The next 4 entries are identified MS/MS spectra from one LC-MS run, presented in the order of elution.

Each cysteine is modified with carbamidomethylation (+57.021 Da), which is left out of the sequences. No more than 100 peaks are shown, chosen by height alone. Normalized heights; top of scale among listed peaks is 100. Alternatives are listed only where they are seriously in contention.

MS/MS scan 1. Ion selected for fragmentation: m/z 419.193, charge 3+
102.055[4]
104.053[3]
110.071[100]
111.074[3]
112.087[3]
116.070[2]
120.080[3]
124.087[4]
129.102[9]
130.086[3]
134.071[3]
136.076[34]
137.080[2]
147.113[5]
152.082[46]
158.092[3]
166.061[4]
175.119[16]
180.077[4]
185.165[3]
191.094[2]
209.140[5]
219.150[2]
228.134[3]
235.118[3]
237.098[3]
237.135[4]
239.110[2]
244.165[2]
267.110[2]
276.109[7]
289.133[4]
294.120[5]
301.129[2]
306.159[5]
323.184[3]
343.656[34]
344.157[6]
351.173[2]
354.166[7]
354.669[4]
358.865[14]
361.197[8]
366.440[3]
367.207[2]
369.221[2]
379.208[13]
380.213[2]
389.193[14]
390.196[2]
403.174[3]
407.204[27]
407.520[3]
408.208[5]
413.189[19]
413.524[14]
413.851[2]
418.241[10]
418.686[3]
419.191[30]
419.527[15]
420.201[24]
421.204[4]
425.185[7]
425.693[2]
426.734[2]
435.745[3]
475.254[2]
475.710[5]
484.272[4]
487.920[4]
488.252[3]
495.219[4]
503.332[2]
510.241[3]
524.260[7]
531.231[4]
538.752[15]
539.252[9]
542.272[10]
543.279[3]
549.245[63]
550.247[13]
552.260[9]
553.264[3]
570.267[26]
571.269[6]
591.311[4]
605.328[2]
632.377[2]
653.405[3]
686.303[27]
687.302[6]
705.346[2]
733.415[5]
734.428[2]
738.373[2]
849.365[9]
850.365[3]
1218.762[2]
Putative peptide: (ac)-HGGLYHENMR
How sure: high, 99%
Fragment matches: [(102.06, "imm E"), (104.05, "imm M"), (110.07, "imm H"), (111.07, "imm H M+1"), (112.09, "imm R-NH3"), (136.08, "imm Y"), (137.08, "imm Y M+1"), (152.08, "a1"), (158.09, "y1-NH3"), (175.12, "y1"), (180.08, "b1"), (228.13, "int GGL"), (237.10, "b2"), (267.11, "int HE"), (276.11, "b3-H2O"), (289.13, "y2-NH3"), (294.12, "b3"), (301.13, "int YH"), (306.16, "y2"), (343.66, "y5(2+)"), (344.16, "y5(2+) M+1"), (354.17, "b6(2+)"), (354.67, "b6(2+) M+1"), (379.21, "a4"), (380.21, "a4 M+1"), (389.19, "b4-H2O"), (390.20, "b4-H2O M+1"), (403.17, "y3-NH3"), (407.20, "b4"), (408.21, "b4 M+1"), (413.19, "p-H2O(3+)"), (413.52, "p-H2O(3+) M+1"), (419.19, "p(3+)"), (419.53, "p(3+) M+1"), (425.19, "y6(2+)"), (475.71, "b8(2+)"), (510.24, "y8(2+)"), (531.23, "y4-H2O"), (538.75, "y9(2+)"), (539.25, "y9(2+) M+1"), (542.27, "a5"), (543.28, "a5 M+1"), (549.25, "y4"), (550.25, "y4 M+1"), (552.26, "b5-H2O"), (553.26, "b5-H2O M+1"), (570.27, "b5"), (571.27, "b5 M+1"), (686.30, "y5"), (687.30, "y5 M+1"), (849.37, "y6"), (850.37, "y6 M+1")]

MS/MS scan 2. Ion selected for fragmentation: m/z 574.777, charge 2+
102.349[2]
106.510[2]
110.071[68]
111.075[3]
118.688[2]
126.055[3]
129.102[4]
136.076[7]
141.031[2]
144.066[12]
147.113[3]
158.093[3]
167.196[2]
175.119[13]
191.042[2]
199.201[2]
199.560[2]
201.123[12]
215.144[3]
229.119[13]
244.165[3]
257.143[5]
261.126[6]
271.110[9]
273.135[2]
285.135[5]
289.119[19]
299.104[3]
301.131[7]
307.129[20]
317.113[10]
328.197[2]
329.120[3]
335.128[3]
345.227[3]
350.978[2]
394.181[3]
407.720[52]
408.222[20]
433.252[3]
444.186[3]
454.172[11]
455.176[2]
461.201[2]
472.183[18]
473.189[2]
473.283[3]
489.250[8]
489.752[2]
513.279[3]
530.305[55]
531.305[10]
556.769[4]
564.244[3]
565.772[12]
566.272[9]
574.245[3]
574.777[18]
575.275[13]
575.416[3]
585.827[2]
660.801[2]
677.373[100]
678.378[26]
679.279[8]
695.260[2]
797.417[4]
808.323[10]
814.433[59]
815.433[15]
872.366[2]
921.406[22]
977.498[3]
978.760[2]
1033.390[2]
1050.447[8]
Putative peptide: (ac)-EYHFGQAVR
How sure: high, 99%
Fragment matches: [(110.07, "imm H"), (111.08, "imm H M+1"), (136.08, "imm Y"), (144.07, "a1"), (158.09, "y1-NH3"), (175.12, "y1"), (257.14, "y5-NH3(2+)"), (273.14, "int YH-CO"), (285.14, "int HF"), (301.13, "int YH"), (307.13, "a2"), (317.11, "b2-H2O"), (328.20, "y3-NH3"), (335.13, "b2"), (345.23, "y3"), (407.72, "y7(2+)"), (408.22, "y7(2+) M+1"), (444.19, "a3"), (454.17, "b3-H2O"), (455.18, "b3-H2O M+1"), (472.18, "b3"), (473.19, "b3 M+1"), (473.28, "y4"), (489.25, "y8(2+)"), (489.75, "y8(2+) M+1"), (513.28, "y5-NH3"), (530.31, "y5"), (531.31, "y5 M+1"), (565.77, "p-H2O(2+)"), (566.27, "p-H2O(2+) M+1"), (574.78, "p(2+)"), (575.28, "p(2+) M+1"), (677.37, "y6"), (678.38, "y6 M+1"), (814.43, "y7"), (815.43, "y7 M+1"), (977.50, "y8")]

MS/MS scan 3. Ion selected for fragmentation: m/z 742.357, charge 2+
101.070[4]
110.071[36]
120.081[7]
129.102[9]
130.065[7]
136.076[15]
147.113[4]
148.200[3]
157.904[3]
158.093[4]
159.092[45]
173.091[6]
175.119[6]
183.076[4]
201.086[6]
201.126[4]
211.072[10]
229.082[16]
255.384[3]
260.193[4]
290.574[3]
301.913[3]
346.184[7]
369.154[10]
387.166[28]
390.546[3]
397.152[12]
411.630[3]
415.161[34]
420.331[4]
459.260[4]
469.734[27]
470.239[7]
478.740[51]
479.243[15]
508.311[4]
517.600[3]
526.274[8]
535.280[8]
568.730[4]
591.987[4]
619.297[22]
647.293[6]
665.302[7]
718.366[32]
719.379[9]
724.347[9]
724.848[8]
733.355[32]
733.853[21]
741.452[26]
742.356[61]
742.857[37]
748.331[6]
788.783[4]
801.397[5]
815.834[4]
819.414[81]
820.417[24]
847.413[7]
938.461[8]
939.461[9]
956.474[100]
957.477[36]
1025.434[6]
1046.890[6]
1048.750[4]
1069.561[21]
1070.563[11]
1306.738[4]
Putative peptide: (ac)-EGWIHTVCINGR
How sure: high, 99%
Fragment matches: [(110.07, "imm H"), (158.09, "y1-NH3"), (159.09, "imm W"), (175.12, "y1"), (201.09, "a2"), (211.07, "b2-H2O"), (229.08, "b2"), (346.18, "y3"), (387.17, "a3"), (397.15, "b3-H2O"), (415.16, "b3"), (469.73, "y8-H2O(2+)"), (470.24, "y8-H2O(2+) M+1"), (478.74, "y8(2+)"), (479.24, "y8(2+) M+1"), (526.27, "y9-H2O(2+)"), (535.28, "y9(2+)"), (619.30, "y5"), (647.29, "b5-H2O"), (665.30, "b5"), (718.37, "y6"), (733.36, "p-H2O(2+)"), (733.85, "p-H2O(2+) M+1"), (742.36, "p(2+)"), (742.86, "p(2+) M+1"), (801.40, "y7-H2O"), (819.41, "y7"), (820.42, "y7 M+1"), (847.41, "b7-H2O"), (938.46, "y8-H2O"), (939.46, "y8-H2O M+1"), (956.47, "y8"), (957.48, "y8 M+1"), (1069.56, "y9"), (1070.56, "y9 M+1")]

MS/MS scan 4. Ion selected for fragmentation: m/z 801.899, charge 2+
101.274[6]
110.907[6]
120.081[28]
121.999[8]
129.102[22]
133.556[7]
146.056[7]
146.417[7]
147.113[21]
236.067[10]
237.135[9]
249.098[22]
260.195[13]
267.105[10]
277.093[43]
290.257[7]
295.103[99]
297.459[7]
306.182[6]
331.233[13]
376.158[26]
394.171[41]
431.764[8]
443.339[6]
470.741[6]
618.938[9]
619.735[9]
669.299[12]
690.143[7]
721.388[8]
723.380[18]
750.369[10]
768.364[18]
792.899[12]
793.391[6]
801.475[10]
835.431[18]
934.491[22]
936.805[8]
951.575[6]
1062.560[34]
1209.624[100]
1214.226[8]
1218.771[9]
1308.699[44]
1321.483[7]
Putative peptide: (ac)-DHVFQVNNFEALK
How sure: high, 99%
Fragment matches: [(120.08, "imm F"), (129.10, "y1-H2O"), (147.11, "y1"), (237.14, "int HV"), (260.20, "y2"), (267.11, "a2"), (277.09, "b2-H2O"), (295.10, "b2"), (331.23, "y3"), (376.16, "b3-H2O"), (394.17, "b3"), (669.30, "b5"), (721.39, "y6"), (723.38, "y12(2+)"), (768.36, "b6"), (792.90, "p-H2O(2+)"), (835.43, "y7"), (934.49, "y8"), (1062.56, "y9"), (1209.62, "y10"), (1308.70, "y11")]

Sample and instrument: The origin of the sample is Homo sapiens. Protease: trypsin. Peptide fragmentation: HCD.